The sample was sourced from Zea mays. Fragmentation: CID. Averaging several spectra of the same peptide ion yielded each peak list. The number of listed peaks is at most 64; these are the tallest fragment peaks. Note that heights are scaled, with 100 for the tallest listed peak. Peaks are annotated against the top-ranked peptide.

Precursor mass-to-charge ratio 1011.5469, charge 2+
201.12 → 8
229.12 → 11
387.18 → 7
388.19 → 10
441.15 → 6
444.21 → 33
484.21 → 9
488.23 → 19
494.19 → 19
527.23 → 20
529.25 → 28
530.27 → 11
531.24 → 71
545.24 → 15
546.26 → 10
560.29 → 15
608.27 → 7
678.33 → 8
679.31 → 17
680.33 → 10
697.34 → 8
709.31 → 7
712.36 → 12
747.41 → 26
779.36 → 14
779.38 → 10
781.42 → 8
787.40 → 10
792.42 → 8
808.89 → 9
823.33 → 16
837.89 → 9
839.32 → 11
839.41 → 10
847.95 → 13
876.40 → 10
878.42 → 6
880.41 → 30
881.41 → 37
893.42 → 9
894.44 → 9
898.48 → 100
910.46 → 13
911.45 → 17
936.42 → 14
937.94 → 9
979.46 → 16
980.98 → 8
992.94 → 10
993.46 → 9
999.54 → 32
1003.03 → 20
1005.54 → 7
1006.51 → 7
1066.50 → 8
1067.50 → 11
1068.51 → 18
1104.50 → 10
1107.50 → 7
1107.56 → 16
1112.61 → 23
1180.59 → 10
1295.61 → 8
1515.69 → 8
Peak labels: 560.29 = y6; 898.48 = y10; 999.54 = y11 +T; 1112.61 = y12 +L; 747.41 = y16(2+); 847.95 = y18(2+) +NS; 229.12 = b2 +DL; 529.25 = b5 +VNS; 697.34 = b7 +PA; 910.46 = b9 +NV; 680.33 = b7-NH3; 893.42 = b9-NH3; 1005.54 = b10-H2O; 1006.51 = b10-NH3; 1107.56 = b11-NH3; 201.12 = a2; 1003.03 = prec-NH3(2+); 530.27 = b5+i; 894.44 = b9-NH3+i
Possible identities:
1. DLVNSPANVLTPGALAEAAAK | fairly confident
Mods: none | Calculated monoisotopic mass: 2021.0793 Da | Share of listed intensity explained: 37% | Residues the ladder does not order: D1-L2, N4-S5, P6-A7, N8-V9, P12-L15, A16-K21